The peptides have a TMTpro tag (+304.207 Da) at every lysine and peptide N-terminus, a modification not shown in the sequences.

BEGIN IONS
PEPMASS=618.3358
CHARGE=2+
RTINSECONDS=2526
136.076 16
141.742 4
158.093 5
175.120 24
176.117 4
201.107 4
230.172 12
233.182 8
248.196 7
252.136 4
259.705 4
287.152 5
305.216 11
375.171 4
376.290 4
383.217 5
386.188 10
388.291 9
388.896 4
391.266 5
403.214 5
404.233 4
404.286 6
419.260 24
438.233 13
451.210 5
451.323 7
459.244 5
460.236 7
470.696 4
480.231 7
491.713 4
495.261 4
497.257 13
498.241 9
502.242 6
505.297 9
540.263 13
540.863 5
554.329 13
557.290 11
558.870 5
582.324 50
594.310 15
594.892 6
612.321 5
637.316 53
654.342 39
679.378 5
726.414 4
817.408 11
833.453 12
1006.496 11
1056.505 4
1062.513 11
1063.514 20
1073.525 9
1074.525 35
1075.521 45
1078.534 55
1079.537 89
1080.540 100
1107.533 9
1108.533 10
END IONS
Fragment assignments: y1 +R 175.120, y3 +PM 403.214, y4 +G 460.236, y5 +P 557.290, y6 +P 654.342, y7 +Y 817.408, b1 +N 419.260, b2 +Y 582.324, b3 +P 679.378, b5 +PG 833.453, y1-NH3 158.093, y3-NH3 386.188, y5-NH3 540.263, y6-NH3 637.316, a1 391.266, a2 554.329, internal-PPG 252.136, internal-PPGPM 480.231, Imm-Y 136.076, tag ion 305.216
Rank 1: NYPPGPMR
Estimated confidence: 0.99
Mods: only the fixed ones
Precursor mass error: +9.5 ppm
Observed mass: 1234.657 Da
Residues the ladder does not order: P6-M7

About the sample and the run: Organism: Mus musculus. Conditions of this sample: run type: fraction series; material: cerebellum; fraction: 64. Digestion of the proteins employed trypsin. Precursors were fragmented using HCD; instrument: Orbitrap Exploris 480.